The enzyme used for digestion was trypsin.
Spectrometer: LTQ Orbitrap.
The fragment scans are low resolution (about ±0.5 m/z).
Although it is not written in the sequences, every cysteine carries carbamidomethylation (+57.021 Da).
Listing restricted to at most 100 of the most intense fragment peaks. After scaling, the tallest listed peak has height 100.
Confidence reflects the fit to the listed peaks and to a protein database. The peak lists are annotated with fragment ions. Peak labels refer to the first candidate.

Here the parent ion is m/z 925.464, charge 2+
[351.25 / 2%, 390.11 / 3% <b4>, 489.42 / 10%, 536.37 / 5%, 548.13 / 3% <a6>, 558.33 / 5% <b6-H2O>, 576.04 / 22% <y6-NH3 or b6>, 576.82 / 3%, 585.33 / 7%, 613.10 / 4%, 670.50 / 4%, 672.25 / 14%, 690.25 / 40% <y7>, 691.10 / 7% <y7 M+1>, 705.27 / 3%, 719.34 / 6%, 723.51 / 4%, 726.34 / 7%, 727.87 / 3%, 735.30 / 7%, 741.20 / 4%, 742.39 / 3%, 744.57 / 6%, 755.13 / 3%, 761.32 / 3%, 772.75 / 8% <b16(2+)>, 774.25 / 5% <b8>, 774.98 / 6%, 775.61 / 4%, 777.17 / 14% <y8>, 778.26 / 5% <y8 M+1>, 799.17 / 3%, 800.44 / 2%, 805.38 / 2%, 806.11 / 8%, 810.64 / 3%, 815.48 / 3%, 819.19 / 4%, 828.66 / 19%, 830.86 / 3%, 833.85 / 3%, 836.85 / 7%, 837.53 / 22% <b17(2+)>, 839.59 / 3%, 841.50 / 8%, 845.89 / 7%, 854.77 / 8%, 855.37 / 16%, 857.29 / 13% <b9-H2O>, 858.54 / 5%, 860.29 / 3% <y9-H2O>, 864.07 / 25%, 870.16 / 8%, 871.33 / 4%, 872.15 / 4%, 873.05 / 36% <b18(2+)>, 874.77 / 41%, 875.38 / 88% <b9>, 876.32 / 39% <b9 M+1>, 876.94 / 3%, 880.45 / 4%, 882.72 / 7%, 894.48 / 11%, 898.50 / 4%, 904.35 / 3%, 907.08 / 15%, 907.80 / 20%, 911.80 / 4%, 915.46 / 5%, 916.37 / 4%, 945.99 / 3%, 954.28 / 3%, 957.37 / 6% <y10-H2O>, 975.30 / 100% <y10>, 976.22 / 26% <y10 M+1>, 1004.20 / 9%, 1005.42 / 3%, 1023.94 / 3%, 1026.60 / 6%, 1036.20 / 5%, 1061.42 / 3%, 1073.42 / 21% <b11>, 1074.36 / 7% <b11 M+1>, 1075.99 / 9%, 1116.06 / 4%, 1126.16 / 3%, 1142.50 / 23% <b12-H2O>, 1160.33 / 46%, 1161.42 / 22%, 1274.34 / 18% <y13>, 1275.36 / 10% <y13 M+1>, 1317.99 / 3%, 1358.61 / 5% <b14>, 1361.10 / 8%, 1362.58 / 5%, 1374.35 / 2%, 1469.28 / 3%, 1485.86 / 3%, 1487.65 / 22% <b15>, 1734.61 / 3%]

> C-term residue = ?
Residue: serine (S).

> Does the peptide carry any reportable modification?
Yes, the peptide carries a heavy SILAC label on K1.

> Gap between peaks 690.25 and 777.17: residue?
They sit 86.92 apart, and that matches serine (S) (residue mass 87.03).

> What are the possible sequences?
K[Label:13C(6)]PASVSPTTPTSPTEGEAS [high, 99%]

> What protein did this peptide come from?
Cytoplasmic dynein 1 light intermediate chain 1 (Dync1li1, Q8R1Q8), residues 505 to 523.

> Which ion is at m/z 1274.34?
m/z 1274.34 is identified as y13, representing the last 13 residues (PTTPTSPTEGEAS), charge 1+.

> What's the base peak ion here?
Peak m/z 975.30 -> y10: the last 10 residues (PTSPTEGEAS), charge 1+.